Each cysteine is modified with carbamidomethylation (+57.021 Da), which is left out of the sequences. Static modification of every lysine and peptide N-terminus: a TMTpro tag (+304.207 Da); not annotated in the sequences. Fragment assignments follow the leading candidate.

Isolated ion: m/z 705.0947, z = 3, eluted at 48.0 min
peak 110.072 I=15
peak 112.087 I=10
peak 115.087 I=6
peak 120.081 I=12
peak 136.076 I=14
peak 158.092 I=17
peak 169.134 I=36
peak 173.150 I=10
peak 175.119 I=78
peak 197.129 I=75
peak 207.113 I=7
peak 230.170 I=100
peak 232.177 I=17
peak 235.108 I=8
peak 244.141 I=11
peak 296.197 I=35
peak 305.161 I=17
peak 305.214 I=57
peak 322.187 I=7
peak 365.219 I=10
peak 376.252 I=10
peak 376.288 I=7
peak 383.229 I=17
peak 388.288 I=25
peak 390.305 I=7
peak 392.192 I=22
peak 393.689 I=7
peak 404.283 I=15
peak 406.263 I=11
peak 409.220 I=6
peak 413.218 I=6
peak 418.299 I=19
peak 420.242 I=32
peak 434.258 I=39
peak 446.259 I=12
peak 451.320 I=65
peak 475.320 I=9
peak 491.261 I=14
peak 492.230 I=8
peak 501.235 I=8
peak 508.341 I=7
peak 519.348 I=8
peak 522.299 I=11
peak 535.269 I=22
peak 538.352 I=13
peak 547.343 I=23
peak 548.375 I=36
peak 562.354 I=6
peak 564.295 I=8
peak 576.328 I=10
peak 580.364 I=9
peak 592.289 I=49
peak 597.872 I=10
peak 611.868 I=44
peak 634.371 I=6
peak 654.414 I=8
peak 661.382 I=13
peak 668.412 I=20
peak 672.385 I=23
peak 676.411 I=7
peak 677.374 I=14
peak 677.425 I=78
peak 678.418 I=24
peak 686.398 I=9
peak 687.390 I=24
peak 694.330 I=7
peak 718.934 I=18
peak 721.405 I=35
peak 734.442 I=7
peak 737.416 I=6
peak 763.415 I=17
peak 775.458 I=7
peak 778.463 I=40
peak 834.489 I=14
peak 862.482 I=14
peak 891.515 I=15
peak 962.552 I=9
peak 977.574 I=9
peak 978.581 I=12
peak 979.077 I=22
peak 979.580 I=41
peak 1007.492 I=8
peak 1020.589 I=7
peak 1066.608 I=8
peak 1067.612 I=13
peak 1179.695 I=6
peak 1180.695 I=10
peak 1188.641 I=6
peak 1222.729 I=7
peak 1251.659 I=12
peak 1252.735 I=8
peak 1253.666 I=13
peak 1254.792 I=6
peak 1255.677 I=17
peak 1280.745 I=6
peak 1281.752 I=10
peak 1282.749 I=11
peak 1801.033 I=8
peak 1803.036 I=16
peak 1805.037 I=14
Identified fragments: intact tag 305.214, a1 406.263, b1 434.258, y1 451.320, a2 519.348, b2 547.343, y2-18 562.354, y2 580.364, b5^2 611.868, b3 661.382, b6^2 668.412, b7^2 718.934, y8-17^2 775.458, y4 778.463, y6 1020.589, b5 1222.729
Match: ELNKEITPEK (prob. 99%)
Mods: only the fixed ones
Mass error: +0.5 ppm
Intensity explained: 20%
Backbone bonds with an ion: 9 of 9
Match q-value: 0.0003

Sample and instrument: Species: Arabidopsis thaliana. Sample details: material: seedlings; medium: MS solid medium. For digestion, trypsin was used. Acquired on Q Exactive HF with HCD.